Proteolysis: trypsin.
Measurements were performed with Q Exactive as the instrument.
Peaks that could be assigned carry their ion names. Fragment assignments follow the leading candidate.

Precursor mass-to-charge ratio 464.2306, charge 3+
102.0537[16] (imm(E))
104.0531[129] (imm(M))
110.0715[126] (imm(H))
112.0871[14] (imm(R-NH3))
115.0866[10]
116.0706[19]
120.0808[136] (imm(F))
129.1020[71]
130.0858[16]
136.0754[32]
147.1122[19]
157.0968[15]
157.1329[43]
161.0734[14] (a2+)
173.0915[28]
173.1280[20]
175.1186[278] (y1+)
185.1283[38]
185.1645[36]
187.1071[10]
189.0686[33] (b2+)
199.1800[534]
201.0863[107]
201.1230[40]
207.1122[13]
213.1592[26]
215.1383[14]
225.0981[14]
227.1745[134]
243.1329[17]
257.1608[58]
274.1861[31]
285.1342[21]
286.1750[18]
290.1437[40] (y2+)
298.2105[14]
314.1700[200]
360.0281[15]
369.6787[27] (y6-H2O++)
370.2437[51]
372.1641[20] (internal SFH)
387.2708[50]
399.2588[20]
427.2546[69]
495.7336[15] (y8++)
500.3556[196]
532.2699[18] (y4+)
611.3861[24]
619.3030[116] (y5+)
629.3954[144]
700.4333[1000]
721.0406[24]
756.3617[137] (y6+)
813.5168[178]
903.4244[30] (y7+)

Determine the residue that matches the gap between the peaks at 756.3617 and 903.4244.
They sit 147.0627 apart, and that matches phenylalanine (F) (residue mass 147.0684).

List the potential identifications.
#1 MGVISFHSLEDR	very strong, 99%
Likely also present: IIAEIIVR [z=2] - b2+ 227.1745, y2+ 274.1861, b3+ 298.2105, y3+ 387.2708, b4+ 427.2546, y4+ 500.3556, y5+ 629.3954, y6+ 700.4333, y7+ 813.5168